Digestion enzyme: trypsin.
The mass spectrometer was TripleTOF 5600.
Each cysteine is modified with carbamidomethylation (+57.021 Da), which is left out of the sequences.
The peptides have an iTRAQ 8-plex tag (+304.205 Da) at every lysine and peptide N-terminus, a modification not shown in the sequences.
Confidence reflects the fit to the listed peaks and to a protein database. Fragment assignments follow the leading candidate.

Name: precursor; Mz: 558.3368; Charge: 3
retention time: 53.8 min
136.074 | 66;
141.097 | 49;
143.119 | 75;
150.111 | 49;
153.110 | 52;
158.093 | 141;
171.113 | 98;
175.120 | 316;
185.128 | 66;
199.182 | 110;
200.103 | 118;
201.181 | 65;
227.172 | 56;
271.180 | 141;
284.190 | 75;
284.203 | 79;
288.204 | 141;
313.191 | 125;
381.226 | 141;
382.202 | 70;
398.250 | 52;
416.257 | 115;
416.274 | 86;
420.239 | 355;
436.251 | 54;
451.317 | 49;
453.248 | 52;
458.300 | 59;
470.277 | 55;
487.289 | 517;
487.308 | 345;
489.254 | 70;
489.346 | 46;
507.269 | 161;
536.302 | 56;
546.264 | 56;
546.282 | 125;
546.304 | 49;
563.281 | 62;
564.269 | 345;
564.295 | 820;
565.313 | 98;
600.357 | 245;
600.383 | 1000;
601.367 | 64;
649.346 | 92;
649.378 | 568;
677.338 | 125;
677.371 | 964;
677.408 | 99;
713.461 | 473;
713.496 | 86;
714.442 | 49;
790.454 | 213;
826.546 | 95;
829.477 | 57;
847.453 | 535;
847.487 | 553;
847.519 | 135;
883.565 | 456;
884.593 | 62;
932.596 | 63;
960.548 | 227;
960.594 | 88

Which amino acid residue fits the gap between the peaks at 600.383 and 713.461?
Measured gap 113.078 versus residue mass 113.084: a match to leucine or isoleucine (L/I).

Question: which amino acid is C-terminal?
It is arginine (R).

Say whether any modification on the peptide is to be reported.
The answer is no.

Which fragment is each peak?
* 175.120 = y1
* 288.204 = y2
* 416.257 = y3
* 487.308 = y4
* 600.383 = y5
* 713.461 = y6
* 826.546 = y7
* 883.565 = y8
* 420.239 = b1
* 507.269 = b2
* 564.295 = b3
* 677.371 = b4
* 790.454 = b5
* 847.487 = b6
* 960.548 = b7
* 158.093 = y1-17
* 271.180 = y2-17
* 398.250 = y3-18
* 470.277 = y4-17
* 489.254 = b2-18
* 546.282 = b3-18
* 829.477 = b6-18
* 536.302 = a3
* 649.378 = a4
* 171.113 = GL internal
* 185.128 = LA internal
* 200.103 = AQ internal

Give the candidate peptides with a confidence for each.
DSGLLGLLLAQLR, 99%

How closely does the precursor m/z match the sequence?
We calculate m/z 558.3469, so the error is -18.2 ppm.

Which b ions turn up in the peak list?
b1, b2, b3, b4, b5, b6 and b7.

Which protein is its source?
WDFY family member 4 (WDFY4, A0ABI7WG71), residues 506 to 518.